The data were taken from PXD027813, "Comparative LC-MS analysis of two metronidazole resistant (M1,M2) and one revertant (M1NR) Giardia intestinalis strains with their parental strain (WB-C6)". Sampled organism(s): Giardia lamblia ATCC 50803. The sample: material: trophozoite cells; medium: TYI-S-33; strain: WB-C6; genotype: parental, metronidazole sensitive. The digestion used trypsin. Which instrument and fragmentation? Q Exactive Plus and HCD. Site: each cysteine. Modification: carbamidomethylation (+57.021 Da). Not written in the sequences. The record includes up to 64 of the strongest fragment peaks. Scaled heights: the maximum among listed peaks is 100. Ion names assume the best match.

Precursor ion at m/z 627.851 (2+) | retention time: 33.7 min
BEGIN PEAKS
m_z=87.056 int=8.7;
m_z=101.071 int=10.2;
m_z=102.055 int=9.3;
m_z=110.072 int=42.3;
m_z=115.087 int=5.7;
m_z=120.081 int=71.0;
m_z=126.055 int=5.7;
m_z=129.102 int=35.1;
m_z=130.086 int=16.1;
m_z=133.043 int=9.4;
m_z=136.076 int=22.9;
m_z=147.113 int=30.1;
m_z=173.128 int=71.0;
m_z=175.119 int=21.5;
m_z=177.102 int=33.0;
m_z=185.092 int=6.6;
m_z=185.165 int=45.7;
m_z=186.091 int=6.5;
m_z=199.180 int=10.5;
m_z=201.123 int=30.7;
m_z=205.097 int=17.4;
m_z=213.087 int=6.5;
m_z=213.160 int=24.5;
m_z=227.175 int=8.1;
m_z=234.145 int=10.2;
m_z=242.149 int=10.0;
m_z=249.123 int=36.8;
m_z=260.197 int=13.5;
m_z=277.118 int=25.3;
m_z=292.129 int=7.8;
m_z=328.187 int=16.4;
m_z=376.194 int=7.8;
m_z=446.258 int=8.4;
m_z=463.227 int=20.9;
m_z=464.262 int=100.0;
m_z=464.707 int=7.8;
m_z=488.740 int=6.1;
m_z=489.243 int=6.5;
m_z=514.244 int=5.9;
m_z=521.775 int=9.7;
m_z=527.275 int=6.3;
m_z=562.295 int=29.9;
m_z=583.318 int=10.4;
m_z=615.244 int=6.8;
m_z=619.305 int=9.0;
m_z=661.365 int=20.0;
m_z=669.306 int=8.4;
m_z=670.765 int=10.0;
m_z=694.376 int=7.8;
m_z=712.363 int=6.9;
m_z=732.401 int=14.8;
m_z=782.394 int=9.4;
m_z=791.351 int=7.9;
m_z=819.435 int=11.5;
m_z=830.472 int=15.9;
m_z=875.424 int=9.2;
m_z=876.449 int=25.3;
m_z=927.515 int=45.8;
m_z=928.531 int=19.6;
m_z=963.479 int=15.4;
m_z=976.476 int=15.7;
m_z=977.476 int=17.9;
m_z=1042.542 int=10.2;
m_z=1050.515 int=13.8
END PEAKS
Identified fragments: [(87.056, "imm(N)"), (102.055, "imm(E)"), (129.102, "y_1-H2O"), (130.086, "y_1-NH3"), (147.113, "y_1"), (185.165, "a_2"), (213.160, "b_2"), (260.197, "y_2"), (328.187, "b_3"), (464.262, "y_8^2"), (521.775, "y_9^2"), (927.515, "y_8"), (1042.542, "y_9")]
Candidate: VLDNDIPEVIK
Certainty: 0.90
Alternative assignments: nothing close
Modifications: none | Molecular formula: C56H95N13O19 | Theoretical neutral mass: 1253.6867 Da | Bond coverage: 4 of 10 | Taxon: Giardia intestinalis | Neutral mass: 1253.687 Da